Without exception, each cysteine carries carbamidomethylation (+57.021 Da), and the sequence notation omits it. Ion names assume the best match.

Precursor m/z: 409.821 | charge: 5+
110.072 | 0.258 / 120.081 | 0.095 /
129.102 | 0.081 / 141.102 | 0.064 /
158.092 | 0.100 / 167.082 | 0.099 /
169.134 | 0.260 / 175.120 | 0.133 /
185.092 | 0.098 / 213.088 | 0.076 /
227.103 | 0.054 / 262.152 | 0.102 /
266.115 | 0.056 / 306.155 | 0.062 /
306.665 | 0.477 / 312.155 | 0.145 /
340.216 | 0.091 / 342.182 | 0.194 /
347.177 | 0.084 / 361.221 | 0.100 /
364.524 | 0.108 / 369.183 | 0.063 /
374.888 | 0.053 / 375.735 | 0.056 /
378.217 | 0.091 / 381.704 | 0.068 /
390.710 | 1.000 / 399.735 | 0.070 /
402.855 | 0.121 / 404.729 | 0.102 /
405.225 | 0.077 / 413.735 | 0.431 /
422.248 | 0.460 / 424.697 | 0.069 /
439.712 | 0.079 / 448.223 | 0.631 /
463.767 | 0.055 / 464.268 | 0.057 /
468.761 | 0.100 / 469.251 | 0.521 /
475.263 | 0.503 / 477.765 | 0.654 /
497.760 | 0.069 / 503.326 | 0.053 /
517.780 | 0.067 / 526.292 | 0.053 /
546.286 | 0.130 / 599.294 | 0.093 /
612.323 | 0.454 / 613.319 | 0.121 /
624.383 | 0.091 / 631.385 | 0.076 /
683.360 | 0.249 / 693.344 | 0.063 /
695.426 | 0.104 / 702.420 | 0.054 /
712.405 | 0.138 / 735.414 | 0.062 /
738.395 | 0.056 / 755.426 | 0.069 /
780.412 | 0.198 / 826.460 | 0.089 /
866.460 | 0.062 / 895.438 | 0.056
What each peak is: y7++ = 390.710; b8++ = 477.765; y8++ = 448.223; b8-NH3++ = 469.251; y4+ = 475.263; y5++ = 306.665; y5+ = 612.323; b7++ = 413.735; imm H = 110.072; y6+ = 683.360; y7+ = 780.412; y6++ = 342.182; int. PVD = 312.155; y1+ = 175.120; y10++ = 546.286; y10+++ = 364.524; b7-H2O++ = 404.729; y2+ = 262.152; y3+ = 361.221; b8-H2O++ = 468.761; y1-NH3+ = 158.092; int. DP-CO = 185.092; b5+ = 624.383; b6++ = 378.217; b7+ = 826.460; y8-NH3++ = 439.712; b7-NH3++ = 405.225; int. DP = 213.088; y9++ = 497.760; b6+ = 755.426; y7-H2O++ = 381.704; b9-NH3++ = 517.780; int. PAH = 306.155; b6-NH3+ = 738.395; y8+ = 895.438; int. PE = 227.103; b9++ = 526.292
Interpretation: KRLPEMAQPVDPAHNVSR (0.99)
Theoretical neutral mass: 2044.0636 Da; Measured neutral mass: 2044.069 Da; Residues the ladder does not order: K1-E5

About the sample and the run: The biological source of the sample is Homo sapiens. The protease used was trypsin. Tandem mass spectra were obtained by HCD.